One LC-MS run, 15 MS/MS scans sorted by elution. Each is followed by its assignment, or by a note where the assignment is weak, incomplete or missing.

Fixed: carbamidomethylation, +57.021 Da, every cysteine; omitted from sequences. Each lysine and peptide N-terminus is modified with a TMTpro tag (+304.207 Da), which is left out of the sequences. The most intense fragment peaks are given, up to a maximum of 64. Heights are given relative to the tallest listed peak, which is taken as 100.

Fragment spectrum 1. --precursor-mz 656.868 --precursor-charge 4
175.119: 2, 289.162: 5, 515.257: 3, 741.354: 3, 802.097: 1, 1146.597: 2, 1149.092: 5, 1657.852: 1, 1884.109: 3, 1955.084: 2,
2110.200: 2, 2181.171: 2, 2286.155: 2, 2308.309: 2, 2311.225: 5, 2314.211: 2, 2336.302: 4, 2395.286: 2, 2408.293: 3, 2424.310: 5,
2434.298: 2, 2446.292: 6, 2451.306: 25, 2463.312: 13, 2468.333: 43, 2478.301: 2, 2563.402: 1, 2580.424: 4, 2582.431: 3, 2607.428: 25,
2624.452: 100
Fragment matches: y1 175.119, y2 289.162, y4 515.257, y6 741.354, y14 1657.852, b11 1884.109, b13 2110.200, a15 2308.309, b15 2336.302, precursor 2624.452
Suggested sequence: EKTPPRPQGQRPEPENR [very likely, 90%]
PTMs: only the fixed ones; Chemical formula: C100[13C]14H188N32[15N]4O34; Theoretical neutral mass: 2623.4440 Da; Intensity explained: 45%; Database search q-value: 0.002; Protein: E3 ubiquitin-protein ligase RNF185 (Rnf185, Q568Y3)

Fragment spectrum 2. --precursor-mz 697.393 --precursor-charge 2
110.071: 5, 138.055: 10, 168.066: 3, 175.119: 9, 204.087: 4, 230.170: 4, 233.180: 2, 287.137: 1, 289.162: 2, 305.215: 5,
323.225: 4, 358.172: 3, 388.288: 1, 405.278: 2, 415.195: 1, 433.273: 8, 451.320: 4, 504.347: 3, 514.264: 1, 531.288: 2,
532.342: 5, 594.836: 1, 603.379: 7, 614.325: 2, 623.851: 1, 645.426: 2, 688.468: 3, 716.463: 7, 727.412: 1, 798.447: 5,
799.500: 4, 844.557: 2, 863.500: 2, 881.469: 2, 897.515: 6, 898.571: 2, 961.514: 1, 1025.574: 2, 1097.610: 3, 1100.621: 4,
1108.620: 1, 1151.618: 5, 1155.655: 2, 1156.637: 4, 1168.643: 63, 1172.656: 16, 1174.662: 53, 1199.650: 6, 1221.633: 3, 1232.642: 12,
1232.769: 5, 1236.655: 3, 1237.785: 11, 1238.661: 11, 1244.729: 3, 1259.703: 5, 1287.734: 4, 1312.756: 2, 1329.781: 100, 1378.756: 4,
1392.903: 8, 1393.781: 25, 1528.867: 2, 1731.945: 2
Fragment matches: y1 175.119, y2-NH3 287.137, intact tag 305.215, a1 405.278, y3-NH3 415.195, b1 433.273, a2 504.347, y4-NH3 514.264, y4 531.288, b2 532.342, b3 603.379, y5-CH4SO 614.325, a4 688.468, b4 716.463, y6-CH4SO 727.412, y7-CH4SO 798.447, b5-CH4SO 799.500, b5 863.500, y8-CH4SO 897.515, b6-CH4SO 898.571, y8 961.514, precursor 1393.781
Suggested sequence: QVALM(+15.99)VQER [very likely, 90%]
PTMs: oxidation on M5; Chemical formula: C53[13C]7H105N15[15N]2O18S; Theoretical neutral mass: 1392.7720 Da; Intensity explained: 21%; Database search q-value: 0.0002; Protein: Alpha-aminoadipic semialdehyde dehydrogenase (Aldh7a1, Q64057)

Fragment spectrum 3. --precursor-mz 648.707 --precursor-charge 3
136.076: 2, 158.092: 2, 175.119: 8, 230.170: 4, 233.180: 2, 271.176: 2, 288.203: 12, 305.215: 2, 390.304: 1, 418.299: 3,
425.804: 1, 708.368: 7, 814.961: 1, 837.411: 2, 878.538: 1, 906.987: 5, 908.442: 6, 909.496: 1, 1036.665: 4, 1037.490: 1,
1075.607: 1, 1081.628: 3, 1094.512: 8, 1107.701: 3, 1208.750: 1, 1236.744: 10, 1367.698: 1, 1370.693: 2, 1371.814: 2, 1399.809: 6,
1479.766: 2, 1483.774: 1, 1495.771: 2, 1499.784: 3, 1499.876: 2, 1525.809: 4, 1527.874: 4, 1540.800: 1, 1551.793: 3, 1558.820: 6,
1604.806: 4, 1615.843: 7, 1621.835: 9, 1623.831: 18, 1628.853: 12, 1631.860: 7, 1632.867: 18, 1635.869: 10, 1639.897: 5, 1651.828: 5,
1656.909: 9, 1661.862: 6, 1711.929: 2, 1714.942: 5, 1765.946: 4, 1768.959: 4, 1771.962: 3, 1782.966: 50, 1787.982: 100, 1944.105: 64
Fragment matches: imm Y 136.076, y1-NH3 158.092, y1 175.119, y2-NH3 271.176, y2 288.203, intact tag 305.215, a1 390.304, b1 418.299, b2++ 425.804, y5 708.368, y6 837.411, y7 908.442, b4 1036.665, y8 1037.490, y9 1094.512, b5 1107.701, a6 1208.750, b6 1236.744, a7 1371.814, b7 1399.809, a8 1499.876, b8 1527.874, b9-NH3 1639.897, b9 1656.909, precursor 1944.105
Suggested sequence: LKGEAEYQEIR [near certain, 99%]
PTMs: only the fixed ones; Chemical formula: C74[13C]14H144N18[15N]4O26; Theoretical neutral mass: 1943.0973 Da; Intensity explained: 35%; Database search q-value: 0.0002

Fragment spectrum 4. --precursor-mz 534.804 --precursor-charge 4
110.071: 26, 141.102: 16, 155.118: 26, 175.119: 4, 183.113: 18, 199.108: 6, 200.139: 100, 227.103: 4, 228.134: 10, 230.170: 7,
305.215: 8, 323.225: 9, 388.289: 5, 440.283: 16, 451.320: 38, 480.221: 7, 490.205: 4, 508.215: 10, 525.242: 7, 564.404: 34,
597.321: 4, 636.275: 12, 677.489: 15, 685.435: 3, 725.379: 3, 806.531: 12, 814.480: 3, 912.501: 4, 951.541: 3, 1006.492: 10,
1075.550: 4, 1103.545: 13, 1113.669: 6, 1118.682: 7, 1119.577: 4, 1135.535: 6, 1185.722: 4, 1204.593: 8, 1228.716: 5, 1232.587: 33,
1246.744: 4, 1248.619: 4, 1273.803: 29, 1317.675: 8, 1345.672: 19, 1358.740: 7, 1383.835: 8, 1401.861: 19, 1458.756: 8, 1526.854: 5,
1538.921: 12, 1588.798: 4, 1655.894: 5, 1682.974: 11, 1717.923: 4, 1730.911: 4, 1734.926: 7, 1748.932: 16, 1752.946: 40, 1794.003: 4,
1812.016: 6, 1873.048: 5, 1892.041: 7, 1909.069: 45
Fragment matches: imm H 110.071, intact tag 305.215, y1 451.320, y2 564.404, y3 677.489, y4 806.531
Suggested sequence: NIPEGSHQYELLK [very likely, 90%]
PTMs: only the fixed ones; Chemical formula: C84[13C]14H156N20[15N]4O28; Theoretical neutral mass: 2135.1872 Da; Intensity explained: 17%; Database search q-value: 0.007

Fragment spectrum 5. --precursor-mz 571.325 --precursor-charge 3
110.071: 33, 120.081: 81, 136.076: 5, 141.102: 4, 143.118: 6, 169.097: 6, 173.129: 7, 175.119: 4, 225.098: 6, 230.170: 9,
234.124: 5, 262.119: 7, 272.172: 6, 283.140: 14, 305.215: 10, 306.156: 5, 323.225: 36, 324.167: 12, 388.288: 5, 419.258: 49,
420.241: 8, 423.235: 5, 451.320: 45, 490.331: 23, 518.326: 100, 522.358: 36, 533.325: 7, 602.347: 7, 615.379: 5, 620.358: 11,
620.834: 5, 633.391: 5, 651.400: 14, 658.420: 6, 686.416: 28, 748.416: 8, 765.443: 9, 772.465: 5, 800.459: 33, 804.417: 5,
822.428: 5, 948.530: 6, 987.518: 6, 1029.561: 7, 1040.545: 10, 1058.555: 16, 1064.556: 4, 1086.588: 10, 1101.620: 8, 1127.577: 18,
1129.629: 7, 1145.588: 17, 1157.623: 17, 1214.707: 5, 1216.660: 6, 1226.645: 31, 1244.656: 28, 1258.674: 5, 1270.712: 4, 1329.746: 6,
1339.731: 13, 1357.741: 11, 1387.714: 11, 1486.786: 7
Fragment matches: imm F 120.081, internal PA-CO 141.102, internal PA 169.097, internal NF-CO 234.124, internal NF 262.119, internal PAN 283.140, intact tag 305.215, b1 419.258, y1 451.320, a2 490.331, b2 518.326, y2 522.358, b3 615.379, y3-H2O 633.391, y3 651.400, a4 658.420, b4 686.416, y4-NH3 748.416, y4 765.443, a5 772.465, b5 800.459
Suggested sequence: NVPANFNEAK [near certain, 99%]
PTMs: only the fixed ones; Chemical formula: C64[13C]14H124N16[15N]4O22; Theoretical neutral mass: 1710.9550 Da; Intensity explained: 53%; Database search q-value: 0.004

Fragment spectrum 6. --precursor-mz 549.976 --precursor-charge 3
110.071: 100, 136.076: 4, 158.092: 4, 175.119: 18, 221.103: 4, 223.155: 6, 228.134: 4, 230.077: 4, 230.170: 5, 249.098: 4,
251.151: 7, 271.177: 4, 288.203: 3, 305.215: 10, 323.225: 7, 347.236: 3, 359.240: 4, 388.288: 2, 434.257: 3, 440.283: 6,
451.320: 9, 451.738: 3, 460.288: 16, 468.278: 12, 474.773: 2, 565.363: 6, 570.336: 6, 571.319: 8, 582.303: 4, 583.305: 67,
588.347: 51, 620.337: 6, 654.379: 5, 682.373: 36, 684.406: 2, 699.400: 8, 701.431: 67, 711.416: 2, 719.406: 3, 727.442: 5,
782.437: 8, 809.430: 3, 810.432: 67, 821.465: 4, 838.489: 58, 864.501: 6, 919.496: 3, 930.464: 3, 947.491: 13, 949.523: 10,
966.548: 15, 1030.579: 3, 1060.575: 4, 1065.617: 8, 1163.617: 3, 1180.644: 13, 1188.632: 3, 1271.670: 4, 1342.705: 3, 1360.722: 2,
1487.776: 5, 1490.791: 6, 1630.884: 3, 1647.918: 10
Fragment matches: imm H 110.071, imm Y 136.076, y1-NH3 158.092, y1 175.119, internal HL-CO 223.155, internal VQ 228.134, internal HL 251.151, y2-NH3 271.177, y2 288.203, intact tag 305.215, y3 359.240, a1 440.283, y4 460.288, b1 468.278, y8-H2O++ 474.773, y5-H2O 570.336, y5-NH3 571.319, b2 583.305, y5 588.347, a3 654.379, b3 682.373, y6-NH3 684.406, y6 701.431, a4 782.437, b4 810.432, y7-NH3 821.465, y7 838.489, a5 919.496, b5-NH3 930.464, b5 947.491, y8-NH3 949.523, y8 966.548, b6 1060.575, y9 1065.617, y10-NH3 1163.617, y10 1180.644, b7 1188.632, b8-H2O 1271.670, b9-H2O 1342.705, b9 1360.722, precursor 1647.918
Suggested sequence: YDVQHLQTALR [near certain, 99%]
PTMs: only the fixed ones; Chemical formula: C67[13C]7H119N19[15N]2O21; Theoretical neutral mass: 1646.9065 Da; Intensity explained: 86%; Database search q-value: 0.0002; Protein: Golgi SNAP receptor complex member 2 (Gosr2, O35165)

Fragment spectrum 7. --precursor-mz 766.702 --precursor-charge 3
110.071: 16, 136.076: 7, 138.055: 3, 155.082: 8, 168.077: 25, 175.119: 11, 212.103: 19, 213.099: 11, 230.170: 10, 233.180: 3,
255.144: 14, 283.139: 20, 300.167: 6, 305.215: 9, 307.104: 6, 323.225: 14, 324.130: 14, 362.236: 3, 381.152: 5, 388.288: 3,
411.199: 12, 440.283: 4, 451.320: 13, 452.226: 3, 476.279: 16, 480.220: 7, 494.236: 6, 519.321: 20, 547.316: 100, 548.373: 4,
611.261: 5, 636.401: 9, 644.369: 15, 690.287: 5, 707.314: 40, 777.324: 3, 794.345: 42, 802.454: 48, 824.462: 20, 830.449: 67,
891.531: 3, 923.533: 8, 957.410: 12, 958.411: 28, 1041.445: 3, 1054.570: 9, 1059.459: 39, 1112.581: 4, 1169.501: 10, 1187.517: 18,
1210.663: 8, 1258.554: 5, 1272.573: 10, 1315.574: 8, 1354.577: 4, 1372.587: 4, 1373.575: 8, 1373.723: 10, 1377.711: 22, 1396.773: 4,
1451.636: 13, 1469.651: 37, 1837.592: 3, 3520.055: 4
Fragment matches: imm Y 136.076, internal PG 155.082, y2++ 168.077, y1 175.119, internal PGG 212.103, internal GGAP 283.139, intact tag 305.215, b1 362.236, internal PGGAQ 411.199, b3 476.279, a4 519.321, b4 547.316, b5 644.369, y6-NH3 690.287, y6 707.314, y7-NH3 777.324, y7 794.345, a6 802.454, b6 830.449, y8 957.410, b10 1112.581, y13-NH3 1354.577
Suggested sequence: GGGAPWPGGAQTYSPSSTCR [near certain, 99%]
PTMs: only the fixed ones; Chemical formula: C92[13C]7H149N27[15N]2O32S; Theoretical neutral mass: 2297.0820 Da; Intensity explained: 53%; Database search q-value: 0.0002; Protein: MTSS I-BAR domain containing 2 (Mtss2, D4A3S6)

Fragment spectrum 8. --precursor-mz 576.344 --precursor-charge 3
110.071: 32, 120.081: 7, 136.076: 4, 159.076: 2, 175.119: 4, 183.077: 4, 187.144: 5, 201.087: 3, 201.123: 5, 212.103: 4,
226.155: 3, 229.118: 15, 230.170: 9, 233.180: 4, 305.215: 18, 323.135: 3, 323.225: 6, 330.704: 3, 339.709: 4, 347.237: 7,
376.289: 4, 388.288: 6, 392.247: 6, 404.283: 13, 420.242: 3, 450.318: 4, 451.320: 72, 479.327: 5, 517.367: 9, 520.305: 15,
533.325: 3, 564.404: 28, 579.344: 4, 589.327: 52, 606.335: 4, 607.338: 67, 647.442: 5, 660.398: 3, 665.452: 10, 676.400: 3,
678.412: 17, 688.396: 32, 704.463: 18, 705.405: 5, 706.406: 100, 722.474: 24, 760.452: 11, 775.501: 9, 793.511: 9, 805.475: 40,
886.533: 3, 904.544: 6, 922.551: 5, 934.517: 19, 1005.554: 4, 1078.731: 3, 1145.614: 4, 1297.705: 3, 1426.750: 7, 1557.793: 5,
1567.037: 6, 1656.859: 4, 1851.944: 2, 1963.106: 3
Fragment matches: internal GT 159.076, internal EA-H2O 183.077, internal EA 201.087, internal VE-CO 201.123, internal VE 229.118, intact tag 305.215, b1 392.247, y1 451.320, b2 520.305, y2 564.404, a3 579.344, b3-H2O 589.327, b3 607.338, y3-H2O 647.442, y3 665.452, a4 678.412, b4-H2O 688.396, y4-H2O 704.463, b4 706.406, y4 722.474, y5-H2O 775.501, y5 793.511, b5 805.475, y6-H2O 904.544, y6 922.551, b6 934.517, b7 1005.554, b9-H2O 1145.614
Suggested sequence: SQSVVEAGTLK [near certain, 99%]
PTMs: only the fixed ones; Chemical formula: C63[13C]14H133N15[15N]4O24; Theoretical neutral mass: 1726.0122 Da; Intensity explained: 75%; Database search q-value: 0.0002; Protein: Clavesin-1 (Clvs1, A6JFQ6)

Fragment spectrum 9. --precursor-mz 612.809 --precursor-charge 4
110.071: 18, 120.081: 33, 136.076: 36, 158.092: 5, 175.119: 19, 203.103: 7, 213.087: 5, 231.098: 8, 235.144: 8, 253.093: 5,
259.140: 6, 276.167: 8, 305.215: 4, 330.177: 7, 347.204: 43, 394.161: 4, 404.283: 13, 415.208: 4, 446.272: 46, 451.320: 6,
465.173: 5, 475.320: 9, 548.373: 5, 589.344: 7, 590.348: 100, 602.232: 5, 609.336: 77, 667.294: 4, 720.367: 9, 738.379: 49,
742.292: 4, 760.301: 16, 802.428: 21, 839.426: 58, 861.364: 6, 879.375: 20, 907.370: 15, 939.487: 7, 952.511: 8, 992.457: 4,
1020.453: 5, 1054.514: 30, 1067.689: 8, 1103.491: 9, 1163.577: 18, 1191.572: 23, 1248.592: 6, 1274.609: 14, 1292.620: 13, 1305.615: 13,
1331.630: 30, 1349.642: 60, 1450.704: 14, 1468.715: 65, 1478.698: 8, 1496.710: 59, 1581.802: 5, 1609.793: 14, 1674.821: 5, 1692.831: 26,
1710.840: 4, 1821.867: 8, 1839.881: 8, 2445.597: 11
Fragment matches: imm H 110.071, imm F 120.081, imm Y 136.076, y1-NH3 158.092, y1 175.119, internal TE-CO 203.103, internal DP 213.087, internal TE 231.098, internal DH 253.093, y2-NH3 259.140, y2 276.167, intact tag 305.215, y3-NH3 330.177, y3 347.204, internal TEY 394.161, b1 404.283, y4 446.272, internal DPDH 465.173, b2 475.320, b3 590.348, internal PDHDH 602.232, y5 609.336, y6-H2O 720.367, y6 738.379, b5 802.428, y7 839.426, b6 939.487, y8 952.511, b7 1054.514, a8 1163.577, b8 1191.572, b9-H2O 1274.609, b9 1292.620, b10-H2O 1331.630, b10 1349.642, a11 1468.715, b11-H2O 1478.698, b11 1496.710, a12 1581.802, b12 1609.793, b13-H2O 1692.831, b13 1710.840, b14-H2O 1821.867, b14 1839.881
Suggested sequence: VADPDHDHTGFLTEYVATR [near certain, 99%]
PTMs: only the fixed ones; Chemical formula: C102[13C]7H163N27[15N]2O35; Theoretical neutral mass: 2447.2042 Da; Intensity explained: 85%; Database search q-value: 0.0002; Protein: Mitogen-activated protein kinase 1 (Mapk1, P63086)

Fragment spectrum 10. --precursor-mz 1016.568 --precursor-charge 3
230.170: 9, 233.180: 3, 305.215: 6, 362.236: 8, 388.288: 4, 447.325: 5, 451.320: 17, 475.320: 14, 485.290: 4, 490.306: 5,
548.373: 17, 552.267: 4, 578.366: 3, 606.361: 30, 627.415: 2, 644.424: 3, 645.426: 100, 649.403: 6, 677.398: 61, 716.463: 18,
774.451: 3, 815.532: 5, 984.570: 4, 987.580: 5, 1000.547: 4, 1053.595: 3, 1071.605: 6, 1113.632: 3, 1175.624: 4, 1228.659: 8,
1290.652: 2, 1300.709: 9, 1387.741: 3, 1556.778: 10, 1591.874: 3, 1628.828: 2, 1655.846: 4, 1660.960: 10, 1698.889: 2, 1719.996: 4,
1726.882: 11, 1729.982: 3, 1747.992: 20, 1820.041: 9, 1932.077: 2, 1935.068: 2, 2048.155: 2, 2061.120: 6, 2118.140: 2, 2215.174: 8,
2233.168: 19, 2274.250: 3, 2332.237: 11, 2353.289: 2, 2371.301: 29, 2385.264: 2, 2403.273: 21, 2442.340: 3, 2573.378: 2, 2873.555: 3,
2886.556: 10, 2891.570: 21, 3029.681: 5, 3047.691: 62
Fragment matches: intact tag 305.215, b1 362.236, a2 447.325, y1 451.320, b2 475.320, y7-H2O++ 485.290, y2 548.373, internal PPEID 552.267, a3 578.366, b3 606.361, y3-H2O 627.415, y3 645.426, a4 649.403, b4 677.398, y4 716.463, b5 774.451, y5 815.532, internal PPEIDK 984.570, y7 987.580, b7 1000.547, b8 1113.632, b9 1228.659, y10 1300.709, y11 1387.741, b10 1660.960, a11 1719.996, b11-H2O 1729.982, b11 1747.992, y12 1820.041, b13 1932.077, y13 1935.068, y14 2048.155, b14 2061.120, b15 2118.140, b16-H2O 2215.174, b16 2233.168, y16 2274.250, b17 2332.237, y17-H2O 2353.289, y17 2371.301, b18-H2O 2385.264, b18 2403.273, y18 2442.340, y19 2573.378, precursor 3047.691
Suggested sequence: GIMAPPEIDKSPSEGDVAPPK [near certain, 99%]
PTMs: only the fixed ones; Chemical formula: C117[13C]21H226N26[15N]6O41S; Theoretical neutral mass: 3046.6831 Da; Intensity explained: 84%; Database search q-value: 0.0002

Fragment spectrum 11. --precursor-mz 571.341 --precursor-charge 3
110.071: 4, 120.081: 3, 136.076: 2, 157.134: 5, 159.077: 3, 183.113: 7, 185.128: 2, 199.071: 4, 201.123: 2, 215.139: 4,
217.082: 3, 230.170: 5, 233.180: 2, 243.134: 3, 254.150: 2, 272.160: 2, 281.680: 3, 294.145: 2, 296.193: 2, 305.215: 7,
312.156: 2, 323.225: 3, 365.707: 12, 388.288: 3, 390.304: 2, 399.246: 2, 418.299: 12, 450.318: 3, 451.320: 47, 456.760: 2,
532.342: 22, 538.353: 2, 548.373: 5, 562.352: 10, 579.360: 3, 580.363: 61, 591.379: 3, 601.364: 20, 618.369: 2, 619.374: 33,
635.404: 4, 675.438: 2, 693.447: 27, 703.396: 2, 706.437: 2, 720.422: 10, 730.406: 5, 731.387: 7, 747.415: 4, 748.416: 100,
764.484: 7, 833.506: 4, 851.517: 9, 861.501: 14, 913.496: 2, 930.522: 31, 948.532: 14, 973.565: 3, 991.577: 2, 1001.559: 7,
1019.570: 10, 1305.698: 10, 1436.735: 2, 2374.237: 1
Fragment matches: internal AL-CO 157.134, internal SA 159.077, internal LS-H2O 183.113, internal AL 185.128, internal SE-H2O 199.071, internal LS 201.123, internal EL-CO 215.139, internal SE 217.082, internal EL 243.134, internal LSA-H2O 254.150, internal LSA 272.160, y2-H2O++ 281.680, intact tag 305.215, a1 390.304, b1 418.299, y1 451.320, b2 532.342, y2-H2O 562.352, y2 580.363, a3 591.379, b3-H2O 601.364, b3 619.374, y3-H2O 675.438, y3 693.447, a4 720.422, b4-H2O 730.406, b4-NH3 731.387, b4 748.416, y4 764.484, y5-H2O 833.506, y5 851.517, b5 861.501, b6-H2O 930.522, b6 948.532, a7 991.577, b7-H2O 1001.559, b7 1019.570
Suggested sequence: LNSELSALEK [near certain, 99%]
PTMs: only the fixed ones; Chemical formula: C63[13C]14H132N14[15N]4O24; Theoretical neutral mass: 1711.0013 Da; Intensity explained: 85%; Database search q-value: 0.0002; Protein: RB1-inducible coiled-coil protein 1 (Rb1cc1, D3ZHK4)

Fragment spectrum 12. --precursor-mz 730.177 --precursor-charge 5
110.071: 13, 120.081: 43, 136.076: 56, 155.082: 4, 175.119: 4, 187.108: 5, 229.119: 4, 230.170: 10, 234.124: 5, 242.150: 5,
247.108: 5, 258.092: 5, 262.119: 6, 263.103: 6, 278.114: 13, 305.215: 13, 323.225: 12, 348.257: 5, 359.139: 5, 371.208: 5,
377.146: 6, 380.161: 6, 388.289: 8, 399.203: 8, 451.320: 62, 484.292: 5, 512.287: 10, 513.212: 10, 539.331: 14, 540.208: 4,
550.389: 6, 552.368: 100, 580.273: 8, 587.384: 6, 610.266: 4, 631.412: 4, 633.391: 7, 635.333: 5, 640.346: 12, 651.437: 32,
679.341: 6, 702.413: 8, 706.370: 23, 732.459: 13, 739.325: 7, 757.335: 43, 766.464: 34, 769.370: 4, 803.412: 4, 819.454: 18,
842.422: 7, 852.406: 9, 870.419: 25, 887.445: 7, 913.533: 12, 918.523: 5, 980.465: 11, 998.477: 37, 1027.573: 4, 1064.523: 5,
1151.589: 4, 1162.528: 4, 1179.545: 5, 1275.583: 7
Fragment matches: imm F 120.081, imm Y 136.076, y1 175.119, intact tag 305.215, y5 539.331, internal PGK 587.384, b4 635.333, b5 706.370, b6 819.454, b7 918.523, y10 1151.589
Suggested sequence: SGDAAIVEMVPGKPM(+15.99)CVESFSQYPPLGR [toss-up, 50%]; alternatively SGDAAIVEM(+15.99)VPGKPMCVESFSQYPPLGR [long shot, 35%]
The site of the modification is ambiguous.

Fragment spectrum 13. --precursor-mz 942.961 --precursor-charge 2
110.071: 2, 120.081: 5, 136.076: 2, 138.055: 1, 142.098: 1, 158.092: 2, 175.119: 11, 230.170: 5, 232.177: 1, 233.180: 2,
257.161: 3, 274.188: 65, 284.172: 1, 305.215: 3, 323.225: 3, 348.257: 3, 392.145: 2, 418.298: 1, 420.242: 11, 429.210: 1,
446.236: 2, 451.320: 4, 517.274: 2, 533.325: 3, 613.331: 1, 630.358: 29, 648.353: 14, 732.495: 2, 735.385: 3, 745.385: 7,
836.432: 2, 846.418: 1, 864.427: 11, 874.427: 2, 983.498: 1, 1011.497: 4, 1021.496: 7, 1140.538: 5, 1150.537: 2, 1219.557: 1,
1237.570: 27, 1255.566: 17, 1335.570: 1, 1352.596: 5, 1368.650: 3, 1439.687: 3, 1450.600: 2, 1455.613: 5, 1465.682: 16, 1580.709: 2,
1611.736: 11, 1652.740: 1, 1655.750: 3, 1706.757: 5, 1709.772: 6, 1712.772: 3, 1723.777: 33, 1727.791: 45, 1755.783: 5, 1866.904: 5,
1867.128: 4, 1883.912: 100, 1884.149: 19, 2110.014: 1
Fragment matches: imm F 120.081, y1-NH3 158.092, y1 175.119, y2-NH3 257.161, y2 274.188, intact tag 305.215, internal FED 392.145, b1 420.242, y4-NH3 429.210, y4 446.236, y5 517.274, b2 533.325, y6-NH3 613.331, y6 630.358, b3 648.353, b4 735.385, y7 745.385, a5 836.432, b5-H2O 846.418, b5 864.427, y8 874.427, a6 983.498, b6 1011.497, y9 1021.496, b7 1140.538, y10 1150.537, y11-H2O 1219.557, y11 1237.570, b8 1255.566, y12-NH3 1335.570, y12 1352.596, b9 1368.650, b10 1439.687, y13 1465.682, b12 1611.736
Suggested sequence: DLDSEFEDLAGDVR [near certain, 99%]
PTMs: only the fixed ones; Chemical formula: C74[13C]7H126N18[15N]2O31; Theoretical neutral mass: 1883.9073 Da; Intensity explained: 51%; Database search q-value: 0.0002; Protein: PDZ domain-containing protein 8 (Pdzd8, D3ZXY2)

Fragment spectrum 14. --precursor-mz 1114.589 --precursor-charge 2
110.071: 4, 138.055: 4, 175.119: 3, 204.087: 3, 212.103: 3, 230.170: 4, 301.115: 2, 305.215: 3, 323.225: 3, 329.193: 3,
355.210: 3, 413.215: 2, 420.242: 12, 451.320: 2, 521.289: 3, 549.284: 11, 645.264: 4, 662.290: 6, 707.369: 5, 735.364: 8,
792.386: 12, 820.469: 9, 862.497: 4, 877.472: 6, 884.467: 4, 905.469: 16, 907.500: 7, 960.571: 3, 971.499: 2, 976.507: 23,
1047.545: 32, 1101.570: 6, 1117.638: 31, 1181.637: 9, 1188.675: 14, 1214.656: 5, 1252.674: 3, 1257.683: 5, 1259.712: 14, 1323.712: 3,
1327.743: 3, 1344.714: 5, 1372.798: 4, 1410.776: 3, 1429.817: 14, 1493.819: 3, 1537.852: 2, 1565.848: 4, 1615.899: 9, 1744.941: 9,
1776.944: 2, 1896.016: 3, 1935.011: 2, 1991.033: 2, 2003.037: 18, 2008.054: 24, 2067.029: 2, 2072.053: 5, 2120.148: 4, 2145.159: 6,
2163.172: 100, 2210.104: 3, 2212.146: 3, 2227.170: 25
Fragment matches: y1 175.119, intact tag 305.215, y3-CH4SO 355.210, b1 420.242, a2 521.289, b2 549.284, a3 707.369, b3 735.364, b4 792.386, y8-CH4SO 820.469, a5 877.472, y8 884.467, b5 905.469, y9-CH4SO 907.500, y9 971.499, b6 976.507, b7 1047.545, y11-CH4SO 1117.638, y11 1181.637, y12-CH4SO 1188.675, y12 1252.674, b9 1257.683, y13-CH4SO 1259.712, y13 1323.712, b10 1344.714, y14-CH4SO 1372.798, y15-CH4SO 1429.817, y15 1493.819, y16-CH4SO 1615.899, y17-CH4SO 1744.941
Suggested sequence: DEWGLAAPISPGPLTPM(+15.99)R [near certain, 99%]
PTMs: oxidation on M17; Chemical formula: C94[13C]7H159N23[15N]2O29S; Theoretical neutral mass: 2227.1632 Da; Intensity explained: 51%; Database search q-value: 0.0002; Protein: Microtubule-associated protein 2 (Map2, P15146)

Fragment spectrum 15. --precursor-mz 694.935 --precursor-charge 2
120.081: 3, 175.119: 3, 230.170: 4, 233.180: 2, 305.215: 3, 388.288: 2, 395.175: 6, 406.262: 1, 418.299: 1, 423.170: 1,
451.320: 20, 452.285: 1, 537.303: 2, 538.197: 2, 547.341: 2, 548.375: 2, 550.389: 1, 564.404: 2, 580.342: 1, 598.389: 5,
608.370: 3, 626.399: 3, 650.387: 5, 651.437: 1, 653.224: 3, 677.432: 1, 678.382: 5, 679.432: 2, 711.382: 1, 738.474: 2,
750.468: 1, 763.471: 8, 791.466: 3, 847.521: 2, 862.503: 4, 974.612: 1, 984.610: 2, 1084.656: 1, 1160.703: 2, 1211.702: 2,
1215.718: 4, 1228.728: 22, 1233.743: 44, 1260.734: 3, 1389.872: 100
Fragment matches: y1 175.119, intact tag 305.215, b1 406.262, b2 537.303, y5 626.399, b3 650.387, b4 763.471
Suggested sequence: TMLLPLLQR [very likely, 90%]
PTMs: only the fixed ones; Chemical formula: C57[13C]7H114N14[15N]2O15S; Theoretical neutral mass: 1387.8546 Da; Intensity explained: 9%; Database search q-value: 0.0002; Protein: CDP-diacylglycerol--glycerol-3-phosphate 3-phosphatidyltransferase (Pgs1, A6HL41)
Further peaks fit a co-eluting peptide: LEMIAMENPADLK/3 at m/z 695.05, with y1 451.320, b2 547.341, y2 564.404, b3 678.382, y3 679.432, y4 750.468, b4 791.466, y5 847.521, b5 862.503

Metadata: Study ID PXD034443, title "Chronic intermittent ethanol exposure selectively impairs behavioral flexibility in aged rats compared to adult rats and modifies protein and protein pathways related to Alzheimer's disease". Sample from Rattus norvegicus. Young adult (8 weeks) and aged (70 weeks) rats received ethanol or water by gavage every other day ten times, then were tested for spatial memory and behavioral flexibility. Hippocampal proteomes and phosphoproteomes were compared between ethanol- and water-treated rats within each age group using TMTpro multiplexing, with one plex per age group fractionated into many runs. Experimental condition: material: hippocampus; time: young adult (8 weeks old at start); tmt mix: ethanol gavage and water gavage rats; fraction: 3. Protein digestion was performed with trypsin. Acquired on Q Exactive HF.